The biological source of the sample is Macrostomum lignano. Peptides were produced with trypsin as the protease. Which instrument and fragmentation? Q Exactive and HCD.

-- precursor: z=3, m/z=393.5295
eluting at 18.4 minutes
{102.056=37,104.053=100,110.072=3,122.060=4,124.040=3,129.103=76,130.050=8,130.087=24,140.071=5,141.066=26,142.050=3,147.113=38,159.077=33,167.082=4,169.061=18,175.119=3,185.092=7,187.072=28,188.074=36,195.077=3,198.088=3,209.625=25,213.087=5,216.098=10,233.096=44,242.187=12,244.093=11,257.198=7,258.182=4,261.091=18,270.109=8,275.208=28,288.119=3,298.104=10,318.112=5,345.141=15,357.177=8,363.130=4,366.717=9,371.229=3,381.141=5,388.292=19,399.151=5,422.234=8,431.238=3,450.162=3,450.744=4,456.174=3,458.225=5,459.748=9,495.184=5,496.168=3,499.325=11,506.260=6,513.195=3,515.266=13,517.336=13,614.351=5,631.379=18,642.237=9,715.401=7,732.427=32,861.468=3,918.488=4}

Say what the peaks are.
* 147.113 = y1
* 275.208 = y2
* 388.292 = y3
* 517.336 = y4
* 631.379 = y5
* 732.427 = y6
* 366.717 = y6^2
* 861.468 = y7
* 431.238 = y7^2
* 918.488 = y8
* 459.748 = y8^2
* 261.091 = b2
* 318.112 = b3
* 129.103 = y1-H2O
* 130.087 = y1-NH3
* 257.198 = y2-H2O
* 258.182 = y2-NH3
* 499.325 = y4-H2O
* 614.351 = y5-NH3
* 715.401 = y6-NH3
* 422.234 = y7-H2O^2
* 450.744 = y8-H2O^2
* 515.266 = y9-H2O^2
* 233.096 = a2
* 159.077 = internal-EG-CO
* 169.061 = internal-EG-H2O
* 187.072 = internal-EG
* 198.088 = internal-TN-H2O
* 216.098 = internal-TN
* 242.187 = internal-LK
* 244.093 = internal-NE
* 270.109 = internal-GET-H2O
* 288.119 = internal-GET
* 345.141 = internal-ETN
* 357.177 = internal-NEL
* 371.229 = internal-ELK
* 458.225 = internal-TNEL
* 102.056 = Imm-E
* 104.053 = Imm-M

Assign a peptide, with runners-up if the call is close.
MEGETNELKK (prob. 99%)

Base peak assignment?
m/z 104.053 is assigned as Imm-M, that is, the immonium ion of methionine.

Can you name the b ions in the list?
b2 and b3.

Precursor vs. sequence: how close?
Calculated m/z 393.5289 implies an error of +1.5 ppm.

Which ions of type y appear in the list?
y1, y2, y3, y4, y5, y6, y7 and y8.